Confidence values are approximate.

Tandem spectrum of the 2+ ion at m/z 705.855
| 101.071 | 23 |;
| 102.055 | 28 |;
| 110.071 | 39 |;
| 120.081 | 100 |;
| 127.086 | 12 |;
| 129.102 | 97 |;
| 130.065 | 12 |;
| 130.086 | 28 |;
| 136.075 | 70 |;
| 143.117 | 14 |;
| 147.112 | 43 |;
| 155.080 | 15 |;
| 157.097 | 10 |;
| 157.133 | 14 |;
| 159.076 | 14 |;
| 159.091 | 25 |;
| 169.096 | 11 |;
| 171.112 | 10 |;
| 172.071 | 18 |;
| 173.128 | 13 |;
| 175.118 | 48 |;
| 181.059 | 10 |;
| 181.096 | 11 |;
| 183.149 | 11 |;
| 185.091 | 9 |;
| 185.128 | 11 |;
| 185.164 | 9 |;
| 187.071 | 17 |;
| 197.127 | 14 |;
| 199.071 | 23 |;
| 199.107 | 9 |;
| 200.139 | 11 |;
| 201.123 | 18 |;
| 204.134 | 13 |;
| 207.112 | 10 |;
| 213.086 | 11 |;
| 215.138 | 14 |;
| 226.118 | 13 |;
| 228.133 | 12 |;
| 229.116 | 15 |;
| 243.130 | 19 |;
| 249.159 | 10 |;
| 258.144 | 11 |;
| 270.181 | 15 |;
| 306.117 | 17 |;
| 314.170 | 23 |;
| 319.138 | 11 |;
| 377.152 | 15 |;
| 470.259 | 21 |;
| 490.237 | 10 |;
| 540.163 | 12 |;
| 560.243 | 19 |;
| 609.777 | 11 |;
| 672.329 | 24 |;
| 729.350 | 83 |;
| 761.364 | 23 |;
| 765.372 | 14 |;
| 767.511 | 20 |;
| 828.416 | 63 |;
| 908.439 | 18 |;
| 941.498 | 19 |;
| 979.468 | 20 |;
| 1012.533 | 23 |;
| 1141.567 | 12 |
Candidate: GNFLAFGQQC[+57.0215]LR (good)
Matched intensity: 19% | Protein: 7-dehydrocholesterol reductase (PHATRDRAFT_30461, B7GB43) | Location: 67-78 | Species: Phaeodactylum tricornutum | Measured neutral mass: 1409.695 Da | Residues the ladder does not order: G1-N2, G7-L11
Explained peaks:
| 101.071 | 23 | [Imm-Q];
| 102.055 | 28 | [none];
| 110.071 | 39 | [none];
| 120.081 | 100 | [Imm-F];
| 127.086 | 12 | [none];
| 129.102 | 97 | [none];
| 130.065 | 12 | [none];
| 130.086 | 28 | [none];
| 136.075 | 70 | [none];
| 143.117 | 14 | [none];
| 147.112 | 43 | [none];
| 155.080 | 15 | [none];
| 157.097 | 10 | [none];
| 157.133 | 14 | [none];
| 159.076 | 14 | [none];
| 159.091 | 25 | [none];
| 169.096 | 11 | [none];
| 171.112 | 10 | [none];
| 172.071 | 18 | [b_2];
| 173.128 | 13 | [none];
| 175.118 | 48 | [y_1];
| 181.059 | 10 | [none];
| 181.096 | 11 | [none];
| 183.149 | 11 | [none];
| 185.091 | 9 | [none];
| 185.128 | 11 | [none];
| 185.164 | 9 | [none];
| 187.071 | 17 | [none];
| 197.127 | 14 | [none];
| 199.071 | 23 | [none];
| 199.107 | 9 | [none];
| 200.139 | 11 | [none];
| 201.123 | 18 | [none];
| 204.134 | 13 | [none];
| 207.112 | 10 | [none];
| 213.086 | 11 | [none];
| 215.138 | 14 | [none];
| 226.118 | 13 | [none];
| 228.133 | 12 | [none];
| 229.116 | 15 | [none];
| 243.130 | 19 | [none];
| 249.159 | 10 | [none];
| 258.144 | 11 | [none];
| 270.181 | 15 | [none];
| 306.117 | 17 | [none];
| 314.170 | 23 | [none];
| 319.138 | 11 | [b_3];
| 377.152 | 15 | [none];
| 470.259 | 21 | [none];
| 490.237 | 10 | [y_8^2];
| 540.163 | 12 | [none];
| 560.243 | 19 | [none];
| 609.777 | 11 | [none];
| 672.329 | 24 | [none];
| 729.350 | 83 | [none];
| 761.364 | 23 | [y_6];
| 765.372 | 14 | [none];
| 767.511 | 20 | [none];
| 828.416 | 63 | [none];
| 908.439 | 18 | [y_7];
| 941.498 | 19 | [none];
| 979.468 | 20 | [y_8];
| 1012.533 | 23 | [none];
| 1141.567 | 12 | [none]

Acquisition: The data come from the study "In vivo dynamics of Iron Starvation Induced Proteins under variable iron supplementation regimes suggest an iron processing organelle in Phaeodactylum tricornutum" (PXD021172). Origin (species): Phaeodactylum tricornutum. Experimental condition: material: cells. Digestion enzyme: trypsin. MS/MS acquired on Q Exactive Plus.